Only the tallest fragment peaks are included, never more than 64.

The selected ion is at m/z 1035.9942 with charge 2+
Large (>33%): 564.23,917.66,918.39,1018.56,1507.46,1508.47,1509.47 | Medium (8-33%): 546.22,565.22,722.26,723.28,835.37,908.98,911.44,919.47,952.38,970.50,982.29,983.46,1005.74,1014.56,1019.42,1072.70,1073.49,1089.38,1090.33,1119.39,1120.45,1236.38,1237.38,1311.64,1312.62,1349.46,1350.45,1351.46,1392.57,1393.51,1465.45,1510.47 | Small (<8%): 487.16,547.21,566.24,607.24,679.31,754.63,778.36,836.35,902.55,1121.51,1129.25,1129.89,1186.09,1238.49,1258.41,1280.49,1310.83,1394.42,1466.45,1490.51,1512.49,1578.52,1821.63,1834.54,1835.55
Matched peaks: 564.23: y5, 917.66: b15(2+), 1507.46: b12, 722.26: b6, 982.29: b8, 1089.38: y9, 952.38: y8, 1349.46: y11, 1119.39: b9, 723.28: b6+i, 546.22: y5-H2O, 1236.38: y10, 835.37: b7, 1392.57: b11, 1490.51: b12-NH3, 679.31: y6, 607.24: b5
Match: HLNEIDLFHC[Carbamidomethyl]IDPNDSK[Label:2H(4)] (99%)
Modified residues: carbamidomethylation on C10 and a SILAC label on K17
Precursor error: -1.9 ppm
Matched intensity: 32%
Source protein: Prostaglandin E synthase 3 (PTGES3, Q15185)
Position in protein: 49-65
Species: Homo sapiens
Measured neutral mass: 2069.974 Da
Residues whose order the peaks leave open: H1-I5, C10-I11, P13-D15, S16-K17

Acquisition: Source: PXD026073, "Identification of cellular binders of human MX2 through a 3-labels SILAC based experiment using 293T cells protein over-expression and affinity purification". The analysed material came from Homo sapiens. Conditions of this sample: strain: 293T; material: cell lysate; extract: streptavidin affinity purification. Enzyme used for proteolysis: trypsin. The measurements were made on LTQ Orbitrap Velos. Fragment m/z values are accurate only to about 0.5.